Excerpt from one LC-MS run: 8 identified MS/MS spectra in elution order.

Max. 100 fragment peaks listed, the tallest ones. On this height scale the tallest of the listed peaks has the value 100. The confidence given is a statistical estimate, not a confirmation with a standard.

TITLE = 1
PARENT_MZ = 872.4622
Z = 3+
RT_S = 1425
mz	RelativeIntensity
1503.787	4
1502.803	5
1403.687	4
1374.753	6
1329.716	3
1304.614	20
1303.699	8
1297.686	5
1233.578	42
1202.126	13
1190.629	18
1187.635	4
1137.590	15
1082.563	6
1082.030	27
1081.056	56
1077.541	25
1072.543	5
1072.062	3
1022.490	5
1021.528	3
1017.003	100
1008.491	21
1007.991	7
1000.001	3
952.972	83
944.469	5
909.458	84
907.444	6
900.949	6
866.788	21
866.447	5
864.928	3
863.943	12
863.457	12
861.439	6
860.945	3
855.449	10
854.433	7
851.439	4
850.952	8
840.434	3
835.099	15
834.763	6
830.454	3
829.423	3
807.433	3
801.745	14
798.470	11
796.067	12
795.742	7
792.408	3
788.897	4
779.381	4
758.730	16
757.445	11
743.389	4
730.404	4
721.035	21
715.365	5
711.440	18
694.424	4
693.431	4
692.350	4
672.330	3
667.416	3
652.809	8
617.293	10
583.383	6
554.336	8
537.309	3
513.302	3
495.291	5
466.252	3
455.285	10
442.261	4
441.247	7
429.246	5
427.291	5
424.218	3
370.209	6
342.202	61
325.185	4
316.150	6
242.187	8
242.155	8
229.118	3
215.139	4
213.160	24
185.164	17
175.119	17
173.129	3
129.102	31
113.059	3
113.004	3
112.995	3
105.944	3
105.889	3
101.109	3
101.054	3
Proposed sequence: IVEIKQSPGSGYAAAGRAEIFASHR (confidence 90%)
Peak annotations:
* 175.119 = y1
* 730.404 = y6
* 788.897 = y15++
* 909.458 = y18++
* 952.972 = y19++
* 1017.003 = y20++
* 1081.056 = y21++
* 1137.590 = y22++
* 758.730 = y22+++
* 1202.126 = y23++
* 801.745 = y23+++
* 834.763 = y24+++
* 213.160 = b2
* 342.202 = b3
* 455.285 = b4
* 583.383 = b5
* 711.440 = b6
* 798.470 = b7
* 900.949 = y18-NH3++
* 944.469 = y19-NH3++
* 1007.991 = y20-H2O++
* 1008.491 = y20-NH3++
* 1072.543 = y21-NH3++
* 693.431 = b6-H2O
* 185.164 = a2
* 427.291 = a4
* 866.788 = prec-NH3+++
* 229.118 = int. VE
* 242.187 = int. IK
* 101.109 = immonium K
* 835.099 = y24+++ iso1
Apparently also in the isolation window: IQQALLGLDSDESVKK (2+), giving b3 370.209, b4 441.247, b6 667.416, y7 792.408, y10 1077.541, y11 1190.629, y13 1374.753, y14 1502.803

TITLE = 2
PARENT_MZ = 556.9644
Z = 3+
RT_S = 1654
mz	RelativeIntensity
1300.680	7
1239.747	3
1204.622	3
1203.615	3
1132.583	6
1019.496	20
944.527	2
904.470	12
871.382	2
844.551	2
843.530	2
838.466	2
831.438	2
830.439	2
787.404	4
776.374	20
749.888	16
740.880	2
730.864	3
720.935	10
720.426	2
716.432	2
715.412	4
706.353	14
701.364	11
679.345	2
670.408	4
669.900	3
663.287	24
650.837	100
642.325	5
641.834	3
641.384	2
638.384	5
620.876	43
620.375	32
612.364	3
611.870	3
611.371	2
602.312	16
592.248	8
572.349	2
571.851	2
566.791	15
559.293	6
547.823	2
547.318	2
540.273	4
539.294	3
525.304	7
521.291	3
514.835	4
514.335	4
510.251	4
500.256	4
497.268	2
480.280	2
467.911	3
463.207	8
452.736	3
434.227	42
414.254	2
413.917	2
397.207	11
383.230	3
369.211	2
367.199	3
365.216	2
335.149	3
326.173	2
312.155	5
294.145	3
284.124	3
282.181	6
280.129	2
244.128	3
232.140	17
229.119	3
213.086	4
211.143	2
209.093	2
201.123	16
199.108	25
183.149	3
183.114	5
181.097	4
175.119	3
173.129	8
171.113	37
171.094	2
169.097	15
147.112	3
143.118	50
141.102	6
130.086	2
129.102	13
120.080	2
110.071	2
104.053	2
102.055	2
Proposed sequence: GIPTPAIDKLAEQGCR (confidence 99%)
Peak annotations:
* 175.119 = y1
* 335.149 = y3
* 463.207 = y4
* 592.248 = y5
* 663.287 = y6
* 776.374 = y7
* 904.470 = y8
* 452.736 = y8++
* 1019.496 = y9
* 510.251 = y9++
* 1132.583 = y10
* 566.791 = y10++
* 1203.615 = y11
* 602.312 = y11++
* 1300.680 = y12
* 650.837 = y12++
* 701.364 = y13++
* 467.911 = y13+++
* 749.888 = y14++
* 171.113 = b2
* 369.211 = b4
* 641.834 = y12-H2O++
* 642.325 = y12-NH3++
* 740.880 = y14-H2O++
* 143.118 = a2
* 141.102 = int. PA-CO
* 169.097 = int. PA
* 181.097 = int. PT-H2O
* 183.149 = int. IP-CO
* 199.108 = int. PT
* 201.123 = int. ID-CO
* 211.143 = int. IP
* 229.119 = int. ID
* 244.128 = int. DK
* 282.181 = int. PAI
* 367.199 = int. PTPA
* 383.230 = int. TPAI
* 397.207 = int. PAID
* 480.280 = int. PTPAI
* 525.304 = int. PAIDK
* 638.384 = int. PAIDKL
* 102.055 = immonium E
* 1204.622 = y11 iso1

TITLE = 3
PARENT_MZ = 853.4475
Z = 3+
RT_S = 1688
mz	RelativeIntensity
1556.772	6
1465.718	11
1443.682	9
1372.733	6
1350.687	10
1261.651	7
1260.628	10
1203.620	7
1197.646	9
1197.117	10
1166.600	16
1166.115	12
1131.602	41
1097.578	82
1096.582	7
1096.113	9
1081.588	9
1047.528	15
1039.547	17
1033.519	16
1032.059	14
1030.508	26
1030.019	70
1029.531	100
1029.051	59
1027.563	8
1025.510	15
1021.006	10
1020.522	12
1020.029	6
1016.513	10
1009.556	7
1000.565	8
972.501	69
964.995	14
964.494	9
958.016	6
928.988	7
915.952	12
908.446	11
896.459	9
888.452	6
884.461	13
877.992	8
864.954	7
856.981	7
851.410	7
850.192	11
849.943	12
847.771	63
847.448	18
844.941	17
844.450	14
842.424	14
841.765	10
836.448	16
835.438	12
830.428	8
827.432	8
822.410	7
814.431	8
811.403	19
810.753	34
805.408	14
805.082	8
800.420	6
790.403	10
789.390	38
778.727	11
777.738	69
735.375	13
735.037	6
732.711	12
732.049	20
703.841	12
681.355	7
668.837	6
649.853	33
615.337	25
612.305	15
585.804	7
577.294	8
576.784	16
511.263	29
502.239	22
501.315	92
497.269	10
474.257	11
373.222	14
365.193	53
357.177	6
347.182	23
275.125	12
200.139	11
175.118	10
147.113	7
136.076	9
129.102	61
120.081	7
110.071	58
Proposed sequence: NLHHISQTLTDLFHREDPTRK (confidence 99%)
Peak annotations:
* 147.113 = y1
* 501.315 = y4
* 649.853 = y10++
* 814.431 = y13++
* 864.954 = y14++
* 928.988 = y15++
* 972.501 = y16++
* 1029.051 = y17++
* 1097.578 = y18++
* 732.049 = y18+++
* 1166.115 = y19++
* 777.738 = y19+++
* 365.193 = b3
* 615.337 = b5
* 830.428 = b7
* 1260.628 = b11
* 129.102 = y1-H2O
* 884.461 = y7-NH3
* 1020.522 = y8-H2O
* 511.263 = y8-NH3++
* 1020.029 = y17-H2O++
* 347.182 = b3-H2O
* 1021.006 = b17-NH3++
* 200.139 = a2
* 847.448 = prec-H2O+++
* 847.771 = prec-NH3+++
* 275.125 = int. HH
* 110.071 = immonium H
* 120.081 = immonium F

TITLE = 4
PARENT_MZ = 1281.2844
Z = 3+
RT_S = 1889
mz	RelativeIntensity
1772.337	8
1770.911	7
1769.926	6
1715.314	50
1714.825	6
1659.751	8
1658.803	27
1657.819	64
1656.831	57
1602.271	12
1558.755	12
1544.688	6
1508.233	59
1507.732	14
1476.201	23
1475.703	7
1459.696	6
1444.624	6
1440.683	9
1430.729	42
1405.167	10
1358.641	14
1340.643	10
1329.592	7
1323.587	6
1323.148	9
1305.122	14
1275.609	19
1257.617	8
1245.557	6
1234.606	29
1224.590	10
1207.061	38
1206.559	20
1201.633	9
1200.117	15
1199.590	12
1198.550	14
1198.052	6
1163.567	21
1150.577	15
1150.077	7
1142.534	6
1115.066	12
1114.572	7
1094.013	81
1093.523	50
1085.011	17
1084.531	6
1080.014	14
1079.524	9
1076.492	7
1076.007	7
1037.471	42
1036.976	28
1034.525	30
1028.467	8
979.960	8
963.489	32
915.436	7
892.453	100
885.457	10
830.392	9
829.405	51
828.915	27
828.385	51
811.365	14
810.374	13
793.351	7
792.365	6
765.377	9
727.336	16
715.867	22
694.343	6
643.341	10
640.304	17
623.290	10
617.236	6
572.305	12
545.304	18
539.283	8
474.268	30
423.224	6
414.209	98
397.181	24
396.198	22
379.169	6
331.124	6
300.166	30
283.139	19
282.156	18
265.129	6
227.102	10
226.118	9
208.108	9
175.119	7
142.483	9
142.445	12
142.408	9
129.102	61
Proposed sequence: GNKNPESTPSWMDVAKSQDIPEPVAEAAPSYAPTTR (confidence 99%)
Peak annotations:
* 175.119 = y1
* 474.268 = y4
* 545.304 = y5
* 892.453 = y8
* 963.489 = y9
* 1034.525 = y10
* 1163.567 = y11
* 1234.606 = y12
* 1430.729 = y14
* 715.867 = y14++
* 1656.831 = y16
* 828.915 = y16++
* 885.457 = y17++
* 1114.572 = y21++
* 1150.077 = y22++
* 1507.732 = y28++
* 1714.825 = y32++
* 300.166 = b3
* 414.209 = b4
* 640.304 = b6
* 727.336 = b7
* 828.385 = b8
* 1198.550 = b11
* 1329.592 = b12
* 1444.624 = b13
* 915.436 = b17++
* 1036.976 = b19++
* 1093.523 = b20++
* 1206.559 = b22++
* 1475.703 = b28++
* 282.156 = b3-H2O
* 283.139 = b3-NH3
* 396.198 = b4-H2O
* 397.181 = b4-NH3
* 810.374 = b8-H2O
* 811.365 = b8-NH3
* 1028.467 = b19-NH3++
* 1085.011 = b20-NH3++
* 1198.052 = b22-NH3++
* 1275.609 = prec-NH3+++
* 227.102 = int. PE
* 331.124 = int. SQD
* 423.224 = int. PEPV
* 539.283 = int. PVAEAA
* 617.236 = int. PSWMD
* 1037.471 = b19++ iso1
* 1115.066 = y21++ iso1
* 1150.577 = y22++ iso1
* 1207.061 = b22++ iso1

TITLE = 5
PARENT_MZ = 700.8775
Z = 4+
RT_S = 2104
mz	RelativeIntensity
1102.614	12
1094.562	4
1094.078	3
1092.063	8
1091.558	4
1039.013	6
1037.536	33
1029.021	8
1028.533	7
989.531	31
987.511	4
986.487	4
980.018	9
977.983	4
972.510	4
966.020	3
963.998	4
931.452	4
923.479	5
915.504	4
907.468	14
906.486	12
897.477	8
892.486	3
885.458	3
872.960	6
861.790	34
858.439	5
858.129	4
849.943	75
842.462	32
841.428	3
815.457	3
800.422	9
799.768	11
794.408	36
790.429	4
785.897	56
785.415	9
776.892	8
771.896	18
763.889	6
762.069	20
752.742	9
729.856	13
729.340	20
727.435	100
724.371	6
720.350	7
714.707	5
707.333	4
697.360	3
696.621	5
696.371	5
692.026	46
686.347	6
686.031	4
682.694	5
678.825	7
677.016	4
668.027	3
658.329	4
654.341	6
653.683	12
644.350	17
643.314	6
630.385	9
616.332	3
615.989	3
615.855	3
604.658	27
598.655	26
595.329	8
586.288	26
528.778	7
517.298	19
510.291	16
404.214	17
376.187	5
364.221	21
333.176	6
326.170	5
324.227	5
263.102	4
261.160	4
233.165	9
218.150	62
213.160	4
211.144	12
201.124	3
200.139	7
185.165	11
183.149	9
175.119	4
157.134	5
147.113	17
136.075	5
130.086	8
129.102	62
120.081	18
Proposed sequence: VLSVDRDRDDNATLKLFDPLIADAK (confidence 99%)
Peak annotations:
* 147.113 = y1
* 218.150 = y2
* 333.176 = y3
* 404.214 = y4
* 517.298 = y5
* 630.385 = y6
* 727.435 = y7
* 364.221 = y7++
* 842.462 = y8
* 989.531 = y9
* 1102.614 = y10
* 615.855 = y11++
* 815.457 = y15++
* 213.160 = b2
* 785.415 = b7
* 528.778 = b9++
* 586.288 = b10++
* 643.314 = b11++
* 678.825 = b12++
* 785.897 = b14++
* 849.943 = b15++
* 906.486 = b16++
* 604.658 = b16+++
* 980.018 = b17++
* 653.683 = b17+++
* 1037.536 = b18++
* 692.026 = b18+++
* 724.371 = b19+++
* 762.069 = b20+++
* 799.768 = b21+++
* 861.790 = b23+++
* 885.458 = b24+++
* 129.102 = y1-H2O
* 130.086 = y1-NH3
* 200.139 = y2-H2O
* 201.124 = y2-NH3
* 972.510 = y9-NH3
* 720.350 = b13-H2O++
* 776.892 = b14-H2O++
* 841.428 = b15-NH3++
* 897.477 = b16-H2O++
* 1028.533 = b18-H2O++
* 1029.021 = b18-NH3++
* 185.165 = a2
* 696.371 = prec-H2O++++
* 696.621 = prec-NH3++++
* 183.149 = int. PL-CO
* 211.144 = int. PL
* 233.165 = int. LF-CO
* 261.160 = int. LF
* 263.102 = int. FD
* 324.227 = int. PLI
* 326.170 = int. DPL
* 376.187 = int. LFD
* 510.291 = int. PLIAD
* 120.081 = immonium F

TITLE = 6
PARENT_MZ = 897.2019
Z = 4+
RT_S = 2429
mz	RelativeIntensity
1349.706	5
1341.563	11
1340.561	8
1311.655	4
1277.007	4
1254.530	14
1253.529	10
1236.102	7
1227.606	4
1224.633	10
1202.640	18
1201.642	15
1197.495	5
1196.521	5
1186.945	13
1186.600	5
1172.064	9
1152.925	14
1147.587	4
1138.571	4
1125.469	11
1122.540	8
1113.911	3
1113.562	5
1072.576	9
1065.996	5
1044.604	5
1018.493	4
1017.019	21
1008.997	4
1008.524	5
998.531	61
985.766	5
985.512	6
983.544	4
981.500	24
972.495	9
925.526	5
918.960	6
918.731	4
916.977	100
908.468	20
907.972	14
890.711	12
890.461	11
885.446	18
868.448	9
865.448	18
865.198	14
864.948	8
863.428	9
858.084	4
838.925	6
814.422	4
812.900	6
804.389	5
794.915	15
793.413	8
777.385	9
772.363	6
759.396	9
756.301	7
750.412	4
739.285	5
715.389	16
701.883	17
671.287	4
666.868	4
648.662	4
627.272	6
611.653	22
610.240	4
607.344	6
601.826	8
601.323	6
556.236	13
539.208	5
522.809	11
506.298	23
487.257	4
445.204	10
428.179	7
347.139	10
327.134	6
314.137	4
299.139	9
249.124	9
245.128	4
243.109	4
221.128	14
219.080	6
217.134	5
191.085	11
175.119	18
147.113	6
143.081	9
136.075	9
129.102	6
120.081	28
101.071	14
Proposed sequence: TFATVDHIIPTDNQAEPFADATADAMIRELRR (confidence 90%)
Peak annotations:
* 175.119 = y1
* 1044.604 = y8
* 522.809 = y8++
* 701.883 = y12++
* 759.396 = y13++
* 794.915 = y14++
* 868.448 = y15++
* 916.977 = y16++
* 611.653 = y16+++
* 981.500 = y17++
* 1017.019 = y18++
* 863.428 = y23+++
* 249.124 = b2
* 772.363 = b7
* 885.446 = b8
* 998.531 = b9
* 1311.655 = b12
* 777.385 = b14++
* 812.900 = b15++
* 907.972 = y16-H2O++
* 908.468 = y16-NH3++
* 972.495 = y17-H2O++
* 804.389 = b15-NH3++
* 221.128 = a2
* 217.134 = int. PF-CO
* 243.109 = int. NQ
* 245.128 = int. PF
* 314.137 = int. PTD
* 428.179 = int. PTDN
* 556.236 = int. PTDNQ
* 627.272 = int. PTDNQA
* 101.071 = immonium Q
* 120.081 = immonium F

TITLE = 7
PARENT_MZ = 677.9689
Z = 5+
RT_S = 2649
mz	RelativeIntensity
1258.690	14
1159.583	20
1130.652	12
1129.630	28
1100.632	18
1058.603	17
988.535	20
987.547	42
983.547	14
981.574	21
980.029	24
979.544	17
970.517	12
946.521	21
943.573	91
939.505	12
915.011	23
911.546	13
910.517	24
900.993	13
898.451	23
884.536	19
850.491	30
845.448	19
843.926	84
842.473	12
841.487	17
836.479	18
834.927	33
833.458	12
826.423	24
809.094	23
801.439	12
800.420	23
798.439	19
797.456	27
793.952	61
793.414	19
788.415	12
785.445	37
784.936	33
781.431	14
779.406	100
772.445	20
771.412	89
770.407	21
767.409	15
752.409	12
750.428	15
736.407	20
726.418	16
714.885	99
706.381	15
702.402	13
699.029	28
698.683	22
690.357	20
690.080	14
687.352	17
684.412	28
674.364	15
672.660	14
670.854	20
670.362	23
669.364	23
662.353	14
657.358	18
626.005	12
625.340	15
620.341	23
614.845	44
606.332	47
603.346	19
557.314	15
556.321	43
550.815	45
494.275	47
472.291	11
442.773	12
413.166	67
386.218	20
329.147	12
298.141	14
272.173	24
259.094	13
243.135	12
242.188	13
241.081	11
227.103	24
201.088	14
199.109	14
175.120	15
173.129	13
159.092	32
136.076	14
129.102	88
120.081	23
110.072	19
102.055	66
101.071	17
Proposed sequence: IKQINEALAKYGIGSIEEAEQLCLSKGINPR (confidence 99%)
Peak annotations:
* 175.120 = y1
* 272.173 = y2
* 386.218 = y3
* 556.321 = y5
* 684.412 = y6
* 884.536 = y8
* 442.773 = y8++
* 987.547 = y9
* 494.275 = y9++
* 1100.632 = y10
* 550.815 = y10++
* 614.845 = y11++
* 714.885 = y13++
* 779.406 = y14++
* 843.926 = y15++
* 242.188 = b2
* 726.418 = b6
* 797.456 = b7
* 981.574 = b9
* 750.428 = b14++
* 793.952 = b15++
* 850.491 = b16++
* 915.011 = b17++
* 979.544 = b18++
* 800.420 = b22+++
* 970.517 = y9-NH3
* 606.332 = y11-NH3++
* 670.362 = y12-H2O++
* 670.854 = y12-NH3++
* 706.381 = y13-NH3++
* 770.407 = y14-H2O++
* 834.927 = y15-H2O++
* 784.936 = b15-H2O++
* 785.445 = b15-NH3++
* 841.487 = b16-H2O++
* 674.364 = prec-H2O^5
* 201.088 = int. EA
* 241.081 = int. EE-H2O
* 243.135 = int. IE
* 259.094 = int. EE
* 329.147 = int. AEQ
* 101.071 = immonium Q
* 102.055 = immonium E
* 136.076 = immonium Y

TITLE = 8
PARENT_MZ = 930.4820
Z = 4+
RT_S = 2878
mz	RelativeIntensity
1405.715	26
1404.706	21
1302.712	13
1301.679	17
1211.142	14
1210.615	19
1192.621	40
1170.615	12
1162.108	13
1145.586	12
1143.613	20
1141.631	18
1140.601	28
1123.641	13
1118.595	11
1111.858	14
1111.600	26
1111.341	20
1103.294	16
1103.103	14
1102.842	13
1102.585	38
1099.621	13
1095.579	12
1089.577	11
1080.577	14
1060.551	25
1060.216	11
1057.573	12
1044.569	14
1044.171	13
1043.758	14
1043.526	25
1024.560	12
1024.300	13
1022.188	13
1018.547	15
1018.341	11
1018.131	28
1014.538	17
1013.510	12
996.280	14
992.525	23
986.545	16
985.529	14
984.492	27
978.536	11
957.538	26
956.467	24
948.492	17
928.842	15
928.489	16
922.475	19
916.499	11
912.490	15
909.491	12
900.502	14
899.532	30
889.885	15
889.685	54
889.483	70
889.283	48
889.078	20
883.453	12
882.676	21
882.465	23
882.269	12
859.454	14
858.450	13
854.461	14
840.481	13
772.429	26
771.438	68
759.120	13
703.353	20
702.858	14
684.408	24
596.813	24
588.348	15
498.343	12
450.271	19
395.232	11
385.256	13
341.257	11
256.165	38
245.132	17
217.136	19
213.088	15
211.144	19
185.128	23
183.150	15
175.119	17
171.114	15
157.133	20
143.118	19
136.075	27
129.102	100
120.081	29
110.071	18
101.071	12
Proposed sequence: GLLTQDMVKLMAPSPIIFACANPDPEITYQDAKK (confidence 90%)
Peak annotations:
* 1095.579 = y9
* 1192.621 = y10
* 596.813 = y10++
* 1404.706 = y12
* 702.858 = y12++
* 171.114 = b2
* 858.450 = b8
* 986.545 = b9
* 1099.621 = b10
* 1301.679 = b12
* 978.536 = b18++
* 129.102 = y1-H2O
* 143.118 = a2
* 101.071 = immonium Q
* 120.081 = immonium F
* 136.075 = immonium Y
* 703.353 = y12++ iso1
* 859.454 = b8 iso1
* 1405.715 = y12 iso1

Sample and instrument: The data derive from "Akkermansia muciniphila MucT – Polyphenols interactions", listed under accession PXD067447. This one is from Akkermansia muciniphila ATCC BAA-835. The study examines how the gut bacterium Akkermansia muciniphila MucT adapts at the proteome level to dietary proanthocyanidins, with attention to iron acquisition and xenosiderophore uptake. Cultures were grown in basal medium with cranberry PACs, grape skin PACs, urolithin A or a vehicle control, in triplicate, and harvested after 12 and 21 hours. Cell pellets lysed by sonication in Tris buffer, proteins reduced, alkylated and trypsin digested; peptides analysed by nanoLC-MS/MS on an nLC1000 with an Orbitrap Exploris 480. Recorded for this sample: strain: MucT (ATCC BAA-835); material: cells; medium: basal medium; treatment: vehicle control; time: 21 h. Peptides were produced with trypsin as the protease. Instrument and fragmentation method: Orbitrap Exploris 480, HCD.